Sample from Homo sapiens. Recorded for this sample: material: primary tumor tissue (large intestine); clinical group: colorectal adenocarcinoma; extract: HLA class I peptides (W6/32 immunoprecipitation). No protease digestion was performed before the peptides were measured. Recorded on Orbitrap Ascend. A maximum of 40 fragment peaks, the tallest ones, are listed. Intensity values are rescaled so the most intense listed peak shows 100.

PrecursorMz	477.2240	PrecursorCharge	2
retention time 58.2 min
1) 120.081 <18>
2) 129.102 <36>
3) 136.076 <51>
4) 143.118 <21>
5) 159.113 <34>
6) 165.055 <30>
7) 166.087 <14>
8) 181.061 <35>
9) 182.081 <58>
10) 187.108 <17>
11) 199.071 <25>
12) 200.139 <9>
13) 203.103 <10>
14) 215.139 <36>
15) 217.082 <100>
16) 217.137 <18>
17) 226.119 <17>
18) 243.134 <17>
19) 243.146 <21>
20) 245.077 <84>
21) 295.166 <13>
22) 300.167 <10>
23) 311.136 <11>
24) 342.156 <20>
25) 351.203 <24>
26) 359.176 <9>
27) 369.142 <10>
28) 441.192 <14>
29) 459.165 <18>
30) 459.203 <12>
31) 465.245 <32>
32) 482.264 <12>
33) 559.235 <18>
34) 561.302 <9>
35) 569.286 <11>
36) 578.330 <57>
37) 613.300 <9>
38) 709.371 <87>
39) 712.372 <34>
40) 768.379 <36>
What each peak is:
166.087  y1 +F
351.203  y3 +KG
465.245  y4 +N
578.330  y5 +L
709.371  y6 +M
245.077  b2 +DE
561.302  y5-NH3
217.082  a2
300.167  internal-NKG
359.176  internal-MLN
120.081  imm. F
Leading candidate: DEMLNKGF (prob. 99%)
PTMs: none; Formula: C41H64N10O14S; Theoretical neutral mass: 952.4324 Da; Error: +1.1 ppm; Share of listed intensity explained: 40%; Backbone bonds with an ion: 5 of 7; Organism: Homo sapiens; Precursor neutral mass: 952.433 Da; Stretches of unproven order: D1-E2, K6-G7